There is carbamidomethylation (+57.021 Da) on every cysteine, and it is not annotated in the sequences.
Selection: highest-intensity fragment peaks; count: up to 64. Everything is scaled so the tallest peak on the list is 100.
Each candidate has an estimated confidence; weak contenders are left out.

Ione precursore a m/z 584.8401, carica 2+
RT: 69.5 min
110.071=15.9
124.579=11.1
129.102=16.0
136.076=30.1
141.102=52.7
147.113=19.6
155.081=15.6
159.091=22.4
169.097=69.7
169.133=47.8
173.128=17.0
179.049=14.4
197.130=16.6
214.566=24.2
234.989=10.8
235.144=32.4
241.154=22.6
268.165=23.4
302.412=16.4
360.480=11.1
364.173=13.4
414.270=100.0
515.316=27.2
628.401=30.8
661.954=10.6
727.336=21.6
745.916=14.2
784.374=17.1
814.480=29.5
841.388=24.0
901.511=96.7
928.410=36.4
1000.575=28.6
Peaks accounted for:
| m/z | ion |
|---|---|
| 147.113 | y1 |
| 414.270 | y4 |
| 515.316 | y5 |
| 628.401 | y6 |
| 814.480 | y7 |
| 901.511 | y8 |
| 1000.575 | y9 |
| 169.097 | b2 |
| 268.165 | b3 |
| 129.102 | y1-H2O |
| 141.102 | a2 |
| 155.081 | int. PG |
| 159.091 | imm W |
Assignment: APVSWITPGLK (firm)
Modified residues: none | Molecular formula: C56H89N13O14 | Theoretical neutral mass: 1167.6652 Da | Backbone bonds with an ion: 7 of 10 | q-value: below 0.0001 | Neutral mass: 1167.666 Da | Order taken from the database: A1-P2, P8-L10

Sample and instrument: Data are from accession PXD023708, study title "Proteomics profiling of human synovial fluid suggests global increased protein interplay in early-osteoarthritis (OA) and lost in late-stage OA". The sample was sourced from Homo sapiens. Conditions of this sample: material: synovial fluid; clinical group: knee osteoarthritis. Peptides were generated by digestion with trypsin. Mass spectrometer Q Exactive HF-X, fragmentation HCD.